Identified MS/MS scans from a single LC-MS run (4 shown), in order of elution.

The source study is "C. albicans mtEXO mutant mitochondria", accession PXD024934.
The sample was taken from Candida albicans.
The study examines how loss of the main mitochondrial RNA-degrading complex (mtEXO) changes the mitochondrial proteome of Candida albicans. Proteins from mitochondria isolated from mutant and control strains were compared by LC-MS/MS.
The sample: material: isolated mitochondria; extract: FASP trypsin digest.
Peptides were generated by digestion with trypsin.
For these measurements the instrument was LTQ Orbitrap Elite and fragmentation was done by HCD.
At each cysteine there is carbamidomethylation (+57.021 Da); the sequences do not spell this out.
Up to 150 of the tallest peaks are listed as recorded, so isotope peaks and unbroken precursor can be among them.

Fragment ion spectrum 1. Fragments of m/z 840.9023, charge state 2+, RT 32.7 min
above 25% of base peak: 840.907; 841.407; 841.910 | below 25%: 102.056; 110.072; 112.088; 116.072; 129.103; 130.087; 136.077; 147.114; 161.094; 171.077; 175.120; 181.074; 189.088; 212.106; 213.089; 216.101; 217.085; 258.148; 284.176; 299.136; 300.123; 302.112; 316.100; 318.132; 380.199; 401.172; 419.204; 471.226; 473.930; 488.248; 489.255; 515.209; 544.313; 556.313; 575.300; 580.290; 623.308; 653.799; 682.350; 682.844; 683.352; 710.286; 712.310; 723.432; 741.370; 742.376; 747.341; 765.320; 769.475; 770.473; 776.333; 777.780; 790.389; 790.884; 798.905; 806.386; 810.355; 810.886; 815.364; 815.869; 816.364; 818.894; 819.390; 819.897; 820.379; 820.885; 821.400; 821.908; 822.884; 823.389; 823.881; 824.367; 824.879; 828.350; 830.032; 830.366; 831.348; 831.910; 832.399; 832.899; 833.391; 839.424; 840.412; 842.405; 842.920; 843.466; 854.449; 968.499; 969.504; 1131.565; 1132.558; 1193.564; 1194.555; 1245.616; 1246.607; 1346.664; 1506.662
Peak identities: 175.12 = y1 +R; 488.25 = y4 +PSE; 682.35 = y11(2+); 790.39 = y13(2+) +SE; 189.09 = b2 +TS; 318.13 = b3 +E; 1193.56 = b10; 471.23 = y4-NH3; 741.37 = y6-NH3; 854.45 = y7-NH3; 968.50 = y8-NH3; 1131.57 = y9-NH3; 1245.62 = y10-NH3; 623.31 = y10-NH3(2+); 1346.66 = y11-NH3; 171.08 = b2-H2O; 300.12 = b3-H2O; 401.17 = b4-H2O; 515.21 = b5-H2O; 161.09 = a2; 831.91 = prec-H2O(2+); 832.40 = prec-NH3(2+); 840.91 = prec(2+); 102.06 = Imm-E; 112.09 = Imm-R-NH3; 136.08 = Imm-Y; 489.26 = y4 iso1; 742.38 = y6-NH3 iso1; 790.88 = y13(2+) iso1; 832.90 = prec-NH3(2+) iso1; 841.41 = prec(2+) iso1; 841.91 = prec(2+) iso2; 842.41 = prec(2+) iso3; 969.50 = y8-NH3 iso1
Suggested sequence: TSETNYNLNRPSER (90%)
Modified residues: none | Mass error: +2.2 ppm | Matched intensity: 66% | Backbone bonds with an ion: 5 of 13 | Species: Candida albicans

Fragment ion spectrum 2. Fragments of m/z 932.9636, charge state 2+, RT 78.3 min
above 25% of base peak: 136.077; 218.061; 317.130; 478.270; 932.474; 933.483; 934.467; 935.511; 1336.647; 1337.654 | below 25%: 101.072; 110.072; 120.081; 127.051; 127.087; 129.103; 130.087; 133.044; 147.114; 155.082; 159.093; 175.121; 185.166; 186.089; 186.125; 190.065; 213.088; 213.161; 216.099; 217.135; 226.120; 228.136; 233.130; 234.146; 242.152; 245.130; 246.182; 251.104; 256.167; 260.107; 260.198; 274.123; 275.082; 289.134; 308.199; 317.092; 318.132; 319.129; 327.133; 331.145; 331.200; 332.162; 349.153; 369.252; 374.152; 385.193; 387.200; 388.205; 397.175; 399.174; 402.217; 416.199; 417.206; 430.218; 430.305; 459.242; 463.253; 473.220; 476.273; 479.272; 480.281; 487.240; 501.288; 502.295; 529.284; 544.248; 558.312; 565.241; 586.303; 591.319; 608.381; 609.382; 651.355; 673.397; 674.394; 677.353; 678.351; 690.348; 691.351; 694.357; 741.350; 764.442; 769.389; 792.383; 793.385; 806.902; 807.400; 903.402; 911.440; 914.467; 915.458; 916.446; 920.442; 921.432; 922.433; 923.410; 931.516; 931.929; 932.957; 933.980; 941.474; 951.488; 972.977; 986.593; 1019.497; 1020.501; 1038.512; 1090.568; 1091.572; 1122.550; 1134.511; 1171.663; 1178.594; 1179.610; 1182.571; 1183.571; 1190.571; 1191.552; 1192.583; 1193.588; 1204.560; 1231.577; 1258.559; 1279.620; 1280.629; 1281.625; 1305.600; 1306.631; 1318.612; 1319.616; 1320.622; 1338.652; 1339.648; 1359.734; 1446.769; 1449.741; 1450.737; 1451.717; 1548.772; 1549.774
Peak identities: 147.11 = y1 +K; 246.18 = y2 +V; 476.27 = y4 +TE; 677.35 = y6 +SN; 792.38 = y7 +D; 920.44 = y8 +Q; 1019.50 = y9 +V; 1182.57 = y10 +Y; 1279.62 = y11 +P; 1336.65 = y12 +G; 1449.74 = y13 +L; 218.06 = b2 +CG; 317.13 = b3 +V; 416.20 = b4 +V; 529.28 = b5 +L; 586.30 = b6 +G; 129.10 = y1-H2O; 130.09 = y1-NH3; 459.24 = y4-NH3; 903.40 = y8-NH3; 133.04 = a1; 190.07 = a2; 289.13 = a3; 388.21 = a4; 501.29 = a5; 558.31 = a6; 127.09 = int GP-CO; 155.08 = int GP; 185.17 = int VL-CO; 213.16 = int VL; 216.10 = int NT; 228.14 = int VQ; 256.17 = int GVV; 369.25 = int GVVL; 101.07 = Imm-Q; 136.08 = Imm-Y; 318.13 = b3 iso1; 417.21 = b4 iso1; 502.30 = a5 iso1; 678.35 = y6 iso1; 793.39 = y7 iso1; 1020.50 = y9 iso1; 1183.57 = y10 iso1; 1280.63 = y11 iso1; 1281.63 = y11 iso2; 1337.65 = y12 iso1; 1338.65 = y12 iso2; 1339.65 = y12 iso3; 1450.74 = y13 iso1
Suggested sequence: CGVVLGPYVQDSNTEVK (99%)
Modified residues: only the fixed ones | Mass error: +4.8 ppm | Matched intensity: 44% | Backbone bonds with an ion: 13 of 16 | Species: Candida albicans
Further peaks fit a co-eluting peptide: YGQASSTGQSLLPLGSTAK (2+, m/z 933.48): 349.15 = b3; 463.25 = y5; 986.59 = y10; 1193.59 = b12

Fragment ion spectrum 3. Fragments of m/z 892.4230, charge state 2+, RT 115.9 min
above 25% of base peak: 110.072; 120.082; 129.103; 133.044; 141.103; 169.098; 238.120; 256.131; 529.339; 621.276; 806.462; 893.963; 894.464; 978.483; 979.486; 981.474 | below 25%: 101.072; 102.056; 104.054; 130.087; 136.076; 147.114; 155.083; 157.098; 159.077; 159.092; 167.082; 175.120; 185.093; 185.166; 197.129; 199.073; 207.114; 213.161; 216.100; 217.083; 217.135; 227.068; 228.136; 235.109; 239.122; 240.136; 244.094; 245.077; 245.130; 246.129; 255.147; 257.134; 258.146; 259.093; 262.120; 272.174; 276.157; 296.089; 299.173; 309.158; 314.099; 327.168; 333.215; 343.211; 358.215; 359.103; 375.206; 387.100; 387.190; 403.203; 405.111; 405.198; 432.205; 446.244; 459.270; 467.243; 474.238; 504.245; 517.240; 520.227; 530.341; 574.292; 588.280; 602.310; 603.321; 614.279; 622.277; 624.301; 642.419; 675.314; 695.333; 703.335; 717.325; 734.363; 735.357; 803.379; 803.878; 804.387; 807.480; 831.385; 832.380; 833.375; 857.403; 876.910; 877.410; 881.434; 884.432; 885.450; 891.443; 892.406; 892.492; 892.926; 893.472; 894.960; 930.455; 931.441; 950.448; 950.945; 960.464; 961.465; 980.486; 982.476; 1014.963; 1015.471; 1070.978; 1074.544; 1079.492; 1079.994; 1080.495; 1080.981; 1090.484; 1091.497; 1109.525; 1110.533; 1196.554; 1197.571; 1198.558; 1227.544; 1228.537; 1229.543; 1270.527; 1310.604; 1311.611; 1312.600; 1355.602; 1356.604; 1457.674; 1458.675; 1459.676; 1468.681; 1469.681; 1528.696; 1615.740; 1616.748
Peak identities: 147.11 = y1 +K; 276.16 = y2 +E; 405.20 = y3 +E; 520.23 = y4 +D; 621.28 = y5 +T; 734.36 = y6 +L; 881.43 = y7 +F; 978.48 = y8 +P; 1109.53 = y9 +M; 1196.55 = y10 +S; 1310.60 = y11 +N; 1457.67 = y12 +F; 1528.70 = y13 +A; 1615.74 = y14 +S; 169.10 = b2 +AP; 256.13 = b3 +S; 327.17 = b4 +A; 474.24 = b5 +F; 588.28 = b6 +N; 675.31 = b7 +S; 129.10 = y1-H2O; 130.09 = y1-NH3; 258.15 = y2-H2O; 387.19 = y3-H2O; 960.46 = y8-H2O; 238.12 = b3-H2O; 309.16 = b4-H2O; 141.10 = a2; 228.14 = a3; 299.17 = a4; 446.24 = a5; 157.10 = int PS-CO; 159.08 = int SA; 167.08 = int PS-H2O; 185.09 = int PS; 199.07 = int TD-H2O; 217.08 = int TD; 217.14 = int PF-CO; 245.13 = int PF; 259.09 = int EE; 262.12 = int FN; 358.22 = int PFL; 403.20 = int PSAF; 517.24 = int PSAFN; 574.29 = int PFLTD; 703.34 = int PFLTDE; 102.06 = Imm-E; 104.05 = Imm-M; 120.08 = Imm-F; 239.12 = b3-H2O iso1; 257.13 = b3 iso1; 622.28 = y5 iso1; 961.47 = y8-H2O iso1; 979.49 = y8 iso1; 980.49 = y8 iso2; 1110.53 = y9 iso1; 1311.61 = y11 iso1; 1458.68 = y12 iso1; 1459.68 = y12 iso2; 1616.75 = y14 iso1
Suggested sequence: APSAFNSMPFLTDEEK (99%)
Modified residues: none | Mass error: +10.1 ppm | Matched intensity: 47% | Backbone bonds with an ion: 14 of 15 | Species: Candida albicans
Further peaks fit a co-eluting peptide: EDCIEEFFHLQHCVNDCVAPR (3+, m/z 892.39): 175.12 = y1; 245.08 = b2; 272.17 = y2; 343.21 = y3; 405.11 = b3; 602.31 = y5; 831.39 = y7; 930.46 = y8; 1090.48 = y9; 1227.54 = y10; 1355.60 = y11; 1468.68 = y12

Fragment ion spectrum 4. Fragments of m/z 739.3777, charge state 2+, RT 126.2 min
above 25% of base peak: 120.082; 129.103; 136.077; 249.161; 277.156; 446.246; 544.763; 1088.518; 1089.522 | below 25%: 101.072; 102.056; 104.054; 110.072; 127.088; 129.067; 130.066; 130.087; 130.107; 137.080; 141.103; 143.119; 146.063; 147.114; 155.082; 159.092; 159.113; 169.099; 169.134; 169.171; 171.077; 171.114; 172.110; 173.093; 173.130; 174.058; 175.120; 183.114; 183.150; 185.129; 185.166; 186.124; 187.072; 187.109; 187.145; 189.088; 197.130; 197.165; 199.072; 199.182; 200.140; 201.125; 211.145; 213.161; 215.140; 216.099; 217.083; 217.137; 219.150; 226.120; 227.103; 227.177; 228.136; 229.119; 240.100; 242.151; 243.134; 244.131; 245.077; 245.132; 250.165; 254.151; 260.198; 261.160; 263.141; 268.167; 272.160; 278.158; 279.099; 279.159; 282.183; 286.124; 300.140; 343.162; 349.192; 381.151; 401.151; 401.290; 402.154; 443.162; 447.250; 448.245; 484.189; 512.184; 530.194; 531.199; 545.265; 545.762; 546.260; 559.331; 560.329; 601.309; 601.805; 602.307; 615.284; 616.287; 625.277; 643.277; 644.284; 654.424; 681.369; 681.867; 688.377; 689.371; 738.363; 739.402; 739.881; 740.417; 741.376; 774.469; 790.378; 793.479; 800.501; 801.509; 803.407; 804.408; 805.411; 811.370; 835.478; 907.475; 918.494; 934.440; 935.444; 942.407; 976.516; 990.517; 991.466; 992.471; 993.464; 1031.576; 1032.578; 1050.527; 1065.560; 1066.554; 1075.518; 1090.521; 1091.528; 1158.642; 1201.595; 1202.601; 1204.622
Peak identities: 147.11 = y1 +K; 349.19 = y3 +AM; 446.25 = y4 +P; 559.33 = y5 +L; 688.38 = y6 +E; 803.41 = y7 +D; 934.44 = y8 +M; 991.47 = y9 +G; 1088.52 = y10 +P; 544.76 = y10(2+); 1201.60 = y11 +L; 601.31 = y11(2+); 277.16 = b2 +LY; 790.38 = b7; 129.10 = y1-H2O; 130.09 = y1-NH3; 249.16 = a2; 127.09 = int PG-CO; 141.10 = int PA-CO; 155.08 = int PG; 169.10 = int PA; 183.15 = int LP-CO; 211.15 = int LP; 215.14 = int EL-CO; 217.08 = int DE-CO; 243.13 = int EL; 245.08 = int DE; 268.17 = int LPG; 282.18 = int LPA; 286.12 = int PGM; 300.14 = int PAM; 401.15 = int PGMD; 530.19 = int PGMDE; 643.28 = int PGMDEL; 102.06 = Imm-E; 104.05 = Imm-M; 136.08 = Imm-Y; 130.11 = y1-H2O iso1; 137.08 = Imm-Y iso1; 250.17 = a2 iso1; 278.16 = b2 iso1; 279.16 = b2 iso2; 402.15 = int PGMD iso1; 447.25 = y4 iso1; 531.20 = int PGMDE iso1; 545.27 = y10(2+) iso1; 545.76 = y10(2+) iso2; 546.26 = y10(2+) iso3; 560.33 = y5 iso1; 644.28 = int PGMDEL iso1; 804.41 = y7 iso1; 935.44 = y8 iso1; 992.47 = y9 iso1; 1089.52 = y10 iso1; 1090.52 = y10 iso2; 1091.53 = y10 iso3; 1202.60 = y11 iso1
Suggested sequence: LYLPGMDELPAMK (99%)
Modified residues: none | Mass error: +3.5 ppm | Matched intensity: 62% | Backbone bonds with an ion: 10 of 12 | Species: Candida albicans